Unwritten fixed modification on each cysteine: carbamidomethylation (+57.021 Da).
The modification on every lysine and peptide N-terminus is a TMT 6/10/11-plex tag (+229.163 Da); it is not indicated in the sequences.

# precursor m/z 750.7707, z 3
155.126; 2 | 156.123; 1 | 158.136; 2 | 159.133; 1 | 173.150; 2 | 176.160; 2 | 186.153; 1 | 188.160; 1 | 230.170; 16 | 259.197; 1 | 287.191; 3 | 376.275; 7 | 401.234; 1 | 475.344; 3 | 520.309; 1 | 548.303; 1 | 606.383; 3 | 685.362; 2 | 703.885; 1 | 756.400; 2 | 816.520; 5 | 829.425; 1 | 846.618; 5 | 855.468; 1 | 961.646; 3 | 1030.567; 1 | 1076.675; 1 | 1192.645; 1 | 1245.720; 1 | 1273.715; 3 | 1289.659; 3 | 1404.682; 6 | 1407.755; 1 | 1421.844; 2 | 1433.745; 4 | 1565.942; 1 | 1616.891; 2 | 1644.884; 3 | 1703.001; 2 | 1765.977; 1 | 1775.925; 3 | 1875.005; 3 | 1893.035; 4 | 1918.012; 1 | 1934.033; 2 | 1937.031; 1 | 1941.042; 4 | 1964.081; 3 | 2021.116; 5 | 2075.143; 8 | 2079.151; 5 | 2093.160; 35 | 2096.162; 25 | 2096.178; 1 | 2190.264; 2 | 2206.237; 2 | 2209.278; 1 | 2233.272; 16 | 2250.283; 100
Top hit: GNFHAVYRDDLKK (probable, 90%)
PTMs: only the fixed ones | Formula: C94[13C]12H167N24[15N]3O26 | Calculated monoisotopic mass: 2249.2889 Da | Precursor mass error: +0.6 ppm | Explained intensity: 49% | Bonds covered: 10 of 12 | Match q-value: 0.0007 | Protein match: Protein S100-A8 (S100A8, P05109) | Residues: 24-36 | Protein's organism: Homo sapiens | Neutral mass: 2249.290 Da | Residues whose order the peaks leave open: Y7-R8, L11-K12
Fragment matches: {"230.17": "tag ion", "259.20": "a1", "287.19": "b1", "376.28": "y1", "401.23": "b2", "520.31": "a3", "548.30": "b3", "685.36": "b4", "756.40": "b5", "846.62": "y3", "855.47": "b6", "961.65": "y4", "1076.68": "y5", "1289.66": "b9", "1404.68": "b10", "1565.94": "y9", "1703.00": "y10", "2250.28": "parent"}

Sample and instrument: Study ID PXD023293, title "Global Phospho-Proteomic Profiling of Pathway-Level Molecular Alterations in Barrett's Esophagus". The sample material stems from Homo sapiens. Digested with trypsin. Instrument: Q Exactive HF-X. Note that fragments of known charge are reported as if singly charged.